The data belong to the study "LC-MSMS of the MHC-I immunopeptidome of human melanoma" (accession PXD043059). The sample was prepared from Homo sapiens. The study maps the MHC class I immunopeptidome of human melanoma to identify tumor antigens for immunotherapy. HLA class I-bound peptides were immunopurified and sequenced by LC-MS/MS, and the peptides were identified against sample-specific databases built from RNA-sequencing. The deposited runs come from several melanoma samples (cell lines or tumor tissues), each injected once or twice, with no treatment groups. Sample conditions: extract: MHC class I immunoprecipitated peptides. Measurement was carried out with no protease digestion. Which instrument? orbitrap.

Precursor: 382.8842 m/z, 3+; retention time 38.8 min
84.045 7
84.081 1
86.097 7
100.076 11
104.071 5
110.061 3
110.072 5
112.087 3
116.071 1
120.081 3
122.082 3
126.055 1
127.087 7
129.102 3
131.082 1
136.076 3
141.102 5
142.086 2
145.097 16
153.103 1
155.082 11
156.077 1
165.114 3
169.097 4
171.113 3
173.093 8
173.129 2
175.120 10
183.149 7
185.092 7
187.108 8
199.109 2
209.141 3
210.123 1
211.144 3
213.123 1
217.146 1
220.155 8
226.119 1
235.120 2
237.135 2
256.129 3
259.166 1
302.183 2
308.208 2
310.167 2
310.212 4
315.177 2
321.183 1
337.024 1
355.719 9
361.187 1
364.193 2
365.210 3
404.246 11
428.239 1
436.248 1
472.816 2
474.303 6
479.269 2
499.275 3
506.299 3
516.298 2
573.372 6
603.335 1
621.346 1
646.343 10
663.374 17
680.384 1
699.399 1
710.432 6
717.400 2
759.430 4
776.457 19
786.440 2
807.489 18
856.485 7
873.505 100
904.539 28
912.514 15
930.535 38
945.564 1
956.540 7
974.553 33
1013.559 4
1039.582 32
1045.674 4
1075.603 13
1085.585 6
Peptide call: ATTPIFANRR
Conf.: very high, 99%
Elemental formula: C50H83N17O14; Precursor mass error: +0.2 ppm; Share of listed intensity explained: 48%; Bonds covered: 7 of 9; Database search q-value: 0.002; Source protein: A-kinase anchor protein 13 (AKAP13, Q12802); Neutral mass: 1145.631 Da; Order not shown by the fragments: A7-R9
Peak identities: 86.10 Imm-L/I | 112.09 Imm-R-NH3 | 120.08 Imm-F | 145.10 a2 | 155.08 b2-H2O | 171.11 internal-TP-CO | 173.09 b2 | 175.12 y1 | 183.15 internal-PI-CO | 199.11 internal-TP | 211.14 internal-PI | 256.13 b3-H2O | 428.24 y3-NH3 | 479.27 y8-NH3^2 | 499.28 y4-NH3 | 516.30 y4 | 646.34 y5-NH3 | 663.37 y5 | 699.40 internal-PIFANR | 759.43 y6-NH3 | 776.46 y6 | 856.49 y7-NH3 | 873.51 y7 | 956.54 y8-H2O | 974.55 y8 | 1075.60 y9